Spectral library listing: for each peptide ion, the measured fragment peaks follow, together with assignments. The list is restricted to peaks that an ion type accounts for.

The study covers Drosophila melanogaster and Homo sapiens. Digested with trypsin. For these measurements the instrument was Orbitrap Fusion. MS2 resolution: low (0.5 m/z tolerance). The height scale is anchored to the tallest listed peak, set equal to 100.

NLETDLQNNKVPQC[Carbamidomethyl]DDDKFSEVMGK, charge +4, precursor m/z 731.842
120.09 = 9 (imm(F))
129.14 = 24 (y1-H2O+)
147.06 = 10 (y1+)
200.14 = 95 (a2+)
204.16 = 22 (y2+)
228.13 = 33 (b2+)
335.19 = 12 (y3+)
357.19 = 17 (b3+)
650.41 = 10 (y6+)
715.79 = 10 (y12++)
797.36 = 28 (y7+)
798.31 = 11 (y7+ M+1)
828.45 = 100 (y14++)
856.86 = 44 (y22+++)
885.50 = 15 (b15++)
899.86 = 43 (y23+++)
942.10 = 12 (y16++)
1042.40 = 10 (b9+)
ID confidence: 99%